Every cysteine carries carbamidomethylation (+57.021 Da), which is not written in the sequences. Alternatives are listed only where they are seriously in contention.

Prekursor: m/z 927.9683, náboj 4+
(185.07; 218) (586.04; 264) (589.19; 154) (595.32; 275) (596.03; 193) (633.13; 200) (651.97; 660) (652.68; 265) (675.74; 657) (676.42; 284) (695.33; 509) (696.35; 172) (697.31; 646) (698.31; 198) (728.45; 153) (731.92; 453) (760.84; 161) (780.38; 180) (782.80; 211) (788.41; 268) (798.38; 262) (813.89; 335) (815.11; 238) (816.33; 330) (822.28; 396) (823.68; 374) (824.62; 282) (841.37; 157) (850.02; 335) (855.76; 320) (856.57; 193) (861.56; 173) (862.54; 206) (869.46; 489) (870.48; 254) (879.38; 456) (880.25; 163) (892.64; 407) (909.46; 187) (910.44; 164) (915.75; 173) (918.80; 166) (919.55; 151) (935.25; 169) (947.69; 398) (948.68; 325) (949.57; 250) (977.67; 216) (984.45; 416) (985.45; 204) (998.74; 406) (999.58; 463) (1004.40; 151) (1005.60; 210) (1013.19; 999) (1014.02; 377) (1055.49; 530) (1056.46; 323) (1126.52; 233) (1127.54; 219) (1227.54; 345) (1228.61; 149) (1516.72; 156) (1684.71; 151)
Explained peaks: 185.07 -> y1 +R[Label:13C(6)15N(4)], 697.31 -> y7, 798.38 -> y8 +T, 869.46 -> y9 +A, 984.45 -> y10 +D, 1055.49 -> y11 +A, 1126.52 -> y12 +A, 1227.54 -> y13 +T, 1516.72 -> y16 +STT, 1684.71 -> y18 +PA, 1005.60 -> y32+++, 695.33 -> b6, 892.64 -> b17++, 977.67 -> b19++ +LG, 651.97 -> b19+++, 1013.19 -> b20++ +A, 675.74 -> b20+++, 731.92 -> b22+++ +PA, 760.84 -> b23+++ +S, 909.46 -> b28+++, 947.69 -> b29+++ +D, 780.38 -> y8-H2O or b15++, 696.35 -> b6 iso1, 698.31 -> y7 iso1, 870.48 -> y9 iso1, 985.45 -> y10 iso1, 1056.46 -> y11 iso1, 1228.61 -> y13 iso1
Suggested sequence: R[Label:13C(6)15N(4)]NVLSDSR[Label:13C(6)15N(4)]PAMAPGSSHLGAPASTTTAADATPSGSLAR[Label:13C(6)15N(4)] [0.99]
PTMs: a heavy SILAC label on R1, a heavy SILAC label on R8 and a heavy SILAC label on R38
Elemental formula: C133[13C]18H252N38[15N]12O55S
Monoisotopic mass: 3707.8428 Da
Intensity explained: 51%
Observed mass: 3707.844 Da
Order not shown by the fragments: R1-D6, S7-H17, L18-G19, P21-A22, P32-A37

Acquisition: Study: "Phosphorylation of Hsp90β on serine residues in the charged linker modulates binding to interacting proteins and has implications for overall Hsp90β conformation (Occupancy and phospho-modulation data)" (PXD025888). Source species: Homo sapiens. What were the spectra measured on? Orbitrap Fusion. MS2 resolution: low (0.5 m/z tolerance).